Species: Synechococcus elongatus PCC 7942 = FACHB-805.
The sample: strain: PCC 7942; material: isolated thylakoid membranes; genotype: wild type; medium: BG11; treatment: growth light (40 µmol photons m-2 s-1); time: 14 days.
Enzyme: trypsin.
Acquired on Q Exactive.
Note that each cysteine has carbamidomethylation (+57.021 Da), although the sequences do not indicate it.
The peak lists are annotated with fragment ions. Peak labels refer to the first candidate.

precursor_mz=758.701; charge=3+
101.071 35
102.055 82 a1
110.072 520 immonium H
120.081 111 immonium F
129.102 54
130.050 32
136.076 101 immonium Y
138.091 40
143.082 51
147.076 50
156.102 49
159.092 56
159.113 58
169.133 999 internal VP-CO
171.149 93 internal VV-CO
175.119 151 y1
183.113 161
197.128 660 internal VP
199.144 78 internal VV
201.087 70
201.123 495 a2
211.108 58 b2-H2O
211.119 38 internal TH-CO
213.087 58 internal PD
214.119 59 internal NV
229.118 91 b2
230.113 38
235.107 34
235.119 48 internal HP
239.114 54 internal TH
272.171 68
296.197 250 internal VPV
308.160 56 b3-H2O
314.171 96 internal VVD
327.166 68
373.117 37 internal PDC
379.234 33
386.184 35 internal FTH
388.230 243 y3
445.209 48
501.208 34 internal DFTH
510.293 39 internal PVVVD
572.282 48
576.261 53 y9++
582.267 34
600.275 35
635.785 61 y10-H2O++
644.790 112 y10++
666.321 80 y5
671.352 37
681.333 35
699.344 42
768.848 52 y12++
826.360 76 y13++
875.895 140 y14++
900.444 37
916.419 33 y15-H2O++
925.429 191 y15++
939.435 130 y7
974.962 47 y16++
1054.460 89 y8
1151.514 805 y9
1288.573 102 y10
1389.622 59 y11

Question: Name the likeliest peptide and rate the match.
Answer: EVPVVVDFTHPDCIYDNVR (prob. 0.99)

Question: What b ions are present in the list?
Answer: b2.

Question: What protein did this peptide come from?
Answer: 4-hydroxy-tetrahydrodipicolinate reductase (dapB, Q31LA3), residues 76 to 94; number of other genes with the same peptide: 1.